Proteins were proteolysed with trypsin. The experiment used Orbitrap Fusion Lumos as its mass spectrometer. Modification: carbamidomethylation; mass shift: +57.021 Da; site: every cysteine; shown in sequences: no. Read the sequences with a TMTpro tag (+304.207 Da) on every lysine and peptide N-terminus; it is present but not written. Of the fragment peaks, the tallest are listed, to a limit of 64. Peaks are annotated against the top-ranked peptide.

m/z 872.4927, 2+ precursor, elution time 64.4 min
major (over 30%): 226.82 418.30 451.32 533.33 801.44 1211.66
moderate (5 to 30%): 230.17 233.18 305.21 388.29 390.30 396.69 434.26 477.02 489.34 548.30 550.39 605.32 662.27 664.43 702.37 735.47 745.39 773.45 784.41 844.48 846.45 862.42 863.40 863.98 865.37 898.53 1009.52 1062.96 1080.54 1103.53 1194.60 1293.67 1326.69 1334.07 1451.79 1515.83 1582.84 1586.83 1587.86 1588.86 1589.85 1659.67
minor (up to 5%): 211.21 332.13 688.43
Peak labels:
  305.21 intact tag
  390.30 a1+
  418.30 b1+
  451.32 y1+
  533.33 b2+
  550.39 y2+
  664.43 y3+
  735.47 y4+
  846.45 b5+
  863.98 prec-NH3++
  898.53 y5+
  1009.52 b6+
  1194.60 b8+
  1211.66 y8+
  1293.67 b9+
  1326.69 y9+
ID: LDPSEYANVK
Confidence in the match: high
Other contenders: -
Modifications: only the fixed ones | Theoretical neutral mass: 1742.9700 Da | Mass error: +0.5 ppm | Explained intensity: 48% | Cleavages seen: 7 of 9 | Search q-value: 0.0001 | Precursor neutral mass: 1742.971 Da